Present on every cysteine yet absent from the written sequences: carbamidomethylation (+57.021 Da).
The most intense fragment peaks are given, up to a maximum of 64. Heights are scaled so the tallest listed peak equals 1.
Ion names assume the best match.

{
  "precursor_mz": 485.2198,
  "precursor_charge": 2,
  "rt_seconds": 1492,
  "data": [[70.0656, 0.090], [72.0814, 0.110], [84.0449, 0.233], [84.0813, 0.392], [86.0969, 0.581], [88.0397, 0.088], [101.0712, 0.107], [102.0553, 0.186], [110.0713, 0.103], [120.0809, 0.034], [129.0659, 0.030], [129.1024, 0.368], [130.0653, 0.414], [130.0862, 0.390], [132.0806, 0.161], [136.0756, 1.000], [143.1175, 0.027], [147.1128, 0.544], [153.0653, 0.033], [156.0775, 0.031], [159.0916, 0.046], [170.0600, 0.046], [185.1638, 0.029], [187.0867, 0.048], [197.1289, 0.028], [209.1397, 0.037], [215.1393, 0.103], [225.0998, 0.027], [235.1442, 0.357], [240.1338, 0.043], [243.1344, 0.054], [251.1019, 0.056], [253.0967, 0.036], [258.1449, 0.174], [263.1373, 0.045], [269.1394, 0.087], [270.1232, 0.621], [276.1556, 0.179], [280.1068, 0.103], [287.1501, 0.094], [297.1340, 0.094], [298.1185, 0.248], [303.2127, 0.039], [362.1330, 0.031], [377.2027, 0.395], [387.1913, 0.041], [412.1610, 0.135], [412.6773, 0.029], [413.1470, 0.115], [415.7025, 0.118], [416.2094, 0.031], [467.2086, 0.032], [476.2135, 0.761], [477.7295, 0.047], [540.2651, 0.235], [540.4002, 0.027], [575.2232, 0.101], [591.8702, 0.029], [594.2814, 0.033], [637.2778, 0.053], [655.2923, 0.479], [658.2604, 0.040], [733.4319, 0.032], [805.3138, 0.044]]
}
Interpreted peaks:
* 136.08 = immonium Y
* 476.21 = prec-H2O(2+)
* 147.11 = y1
* 655.29 = y5
* 377.20 = y3
* 84.08 = immonium K-NH3
* 130.09 = y1-NH3
* 129.10 = y1-H2O
* 298.12 = b2-NH3
* 540.27 = y4
* 84.04 = immonium E-H2O
* 102.06 = immonium E
* 276.16 = y2
* 258.14 = y2-H2O
* 412.16 = b3-H2O
* 413.15 = b3-NH3
* 101.07 = a1
* 575.22 = b4-H2O
* 287.15 = a2
* 297.13 = b2-H2O
* 88.04 = immonium D
* 637.28 = y5-H2O
* 159.09 = immonium W
* 805.31 = b6-H2O
* 412.68 = y6-NH3(2+)
Best candidate: QWDYTEK
Reliability: high
PTMs: none | Precursor error: +1.1 ppm | Share of listed intensity explained: 63% | Taxon: Homo sapiens | Residues whose order the peaks leave open: Q1-W2

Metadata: Origin (species): Homo sapiens. Proteins were subjected to digestion with trypsin. Ion dissociation was performed by HCD.